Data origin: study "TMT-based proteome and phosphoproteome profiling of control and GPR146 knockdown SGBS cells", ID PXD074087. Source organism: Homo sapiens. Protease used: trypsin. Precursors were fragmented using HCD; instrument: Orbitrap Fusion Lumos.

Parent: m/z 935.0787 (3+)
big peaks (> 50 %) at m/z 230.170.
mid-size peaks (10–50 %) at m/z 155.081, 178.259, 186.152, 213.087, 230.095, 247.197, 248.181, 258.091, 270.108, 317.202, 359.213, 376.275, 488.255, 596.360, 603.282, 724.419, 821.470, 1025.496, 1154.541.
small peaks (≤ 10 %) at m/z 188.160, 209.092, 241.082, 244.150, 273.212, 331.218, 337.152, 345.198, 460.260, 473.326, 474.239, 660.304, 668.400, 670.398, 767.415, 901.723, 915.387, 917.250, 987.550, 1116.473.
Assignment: (+229.16)-DEEGES(+79.97)GAEEGPDLEEPGAGYK(+229.16)
Probability: 90%
Precursor mass error: -0.7 ppm | Intensity explained: 40% | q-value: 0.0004 | Taxon: Homo sapiens | Precursor neutral mass: 2802.214 Da
Annotation:
mz,ion
230.170,tag ion
270.108,int(GPD)
317.202,a(1)
345.198,b(1)
376.275,y(1)
474.239,b(2)
596.360,y(3)
603.282,b(3)
660.304,b(4)
724.419,y(5)
821.470,y(6)
915.387,b(7)-H3PO4